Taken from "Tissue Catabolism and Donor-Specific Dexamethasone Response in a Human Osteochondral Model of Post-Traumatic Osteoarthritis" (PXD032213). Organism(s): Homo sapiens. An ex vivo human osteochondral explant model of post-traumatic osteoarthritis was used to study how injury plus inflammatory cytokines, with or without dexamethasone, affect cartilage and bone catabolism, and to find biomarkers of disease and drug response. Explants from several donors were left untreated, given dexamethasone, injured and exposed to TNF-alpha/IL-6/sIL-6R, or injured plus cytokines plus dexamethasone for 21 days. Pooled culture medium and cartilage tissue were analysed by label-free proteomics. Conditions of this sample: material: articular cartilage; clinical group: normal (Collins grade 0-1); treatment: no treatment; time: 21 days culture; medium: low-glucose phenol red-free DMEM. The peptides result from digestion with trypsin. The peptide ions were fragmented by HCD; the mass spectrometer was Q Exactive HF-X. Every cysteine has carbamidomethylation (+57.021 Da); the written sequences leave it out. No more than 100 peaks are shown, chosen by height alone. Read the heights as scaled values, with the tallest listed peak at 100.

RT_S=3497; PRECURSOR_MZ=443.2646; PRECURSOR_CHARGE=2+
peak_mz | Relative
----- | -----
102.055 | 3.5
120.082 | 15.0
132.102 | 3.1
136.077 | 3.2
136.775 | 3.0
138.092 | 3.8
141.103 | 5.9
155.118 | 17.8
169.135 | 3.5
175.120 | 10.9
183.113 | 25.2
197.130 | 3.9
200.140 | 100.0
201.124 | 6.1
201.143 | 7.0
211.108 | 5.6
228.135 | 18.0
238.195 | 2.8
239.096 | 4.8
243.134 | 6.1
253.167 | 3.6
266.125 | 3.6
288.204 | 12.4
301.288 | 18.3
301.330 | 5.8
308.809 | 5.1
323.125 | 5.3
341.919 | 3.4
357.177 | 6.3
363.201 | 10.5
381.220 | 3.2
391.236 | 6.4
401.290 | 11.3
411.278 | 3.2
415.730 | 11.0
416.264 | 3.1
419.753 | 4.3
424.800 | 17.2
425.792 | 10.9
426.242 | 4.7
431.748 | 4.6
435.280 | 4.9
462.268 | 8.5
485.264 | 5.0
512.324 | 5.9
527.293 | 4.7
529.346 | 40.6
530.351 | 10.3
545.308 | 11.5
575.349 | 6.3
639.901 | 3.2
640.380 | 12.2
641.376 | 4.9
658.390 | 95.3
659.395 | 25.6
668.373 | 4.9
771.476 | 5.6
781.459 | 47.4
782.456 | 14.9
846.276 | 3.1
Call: NLEQLRL
Conf.: 0.99
Runners-up: nothing close
PTMs: none
Chemical formula: C38H68N12O12
Mass error: +7.5 ppm
Explained intensity: 52%
Bond coverage: 6 of 6
From protein: Prolargin (PRELP, P51888)
Species: Homo sapiens
Measured neutral mass: 884.515 Da
Cleavage: one end was not made by the enzyme
Annotation:
200.14	a2
658.39	y5
529.35	y4
659.40	y5 13C
228.14	b2
288.20	y2
640.38	y5-H2O
401.29	y3
530.35	y4 13C
201.14	a2 13C
357.18	b3
243.13	LE internal
512.32	y4-NH3
211.11	b2-NH3
771.48	y6
527.29	EQLR internal
102.06	Imm-E
132.10	y1